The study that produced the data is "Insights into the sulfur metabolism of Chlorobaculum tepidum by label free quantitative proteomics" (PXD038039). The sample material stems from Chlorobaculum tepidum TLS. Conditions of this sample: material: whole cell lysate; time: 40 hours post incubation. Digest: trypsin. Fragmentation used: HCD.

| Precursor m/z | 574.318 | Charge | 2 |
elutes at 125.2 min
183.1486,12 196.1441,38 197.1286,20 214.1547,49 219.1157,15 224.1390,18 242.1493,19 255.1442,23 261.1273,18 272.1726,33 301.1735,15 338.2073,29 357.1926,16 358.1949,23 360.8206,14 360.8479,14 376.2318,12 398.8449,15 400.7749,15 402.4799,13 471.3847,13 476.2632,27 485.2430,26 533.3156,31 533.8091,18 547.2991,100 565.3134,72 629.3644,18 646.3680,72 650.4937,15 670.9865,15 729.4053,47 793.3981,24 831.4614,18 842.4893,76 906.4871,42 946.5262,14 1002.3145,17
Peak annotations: 272.1726 (y2), 476.2632 (y4), 547.2991 (y5), 646.3680 (y6), 793.3981 (y7), 906.4871 (y8), 242.1493 (b2), 729.4053 (b7), 255.1442 (y2-NH3), 842.4893 (y8-CH4SO), 224.1390 (b2-H2O), 338.2073 (b3-NH3), 485.2430 (b4-NH3), 214.1547 (a2), 565.3134 (p-H2O++), 261.1273 (int(LM(ox)))
Candidates:
1. QLLM(ox)VAGFPR (confidence 99%)
PTMs: oxidation on M4 | Formula: C52H86N14O13S | Calculated mass: 1146.6220 Da | Explained intensity: 64% | Organism: Chlorobaculum tepidum | Measured neutral mass: 1146.621 Da | Residues the ladder does not order: Q1-L2, P9-R10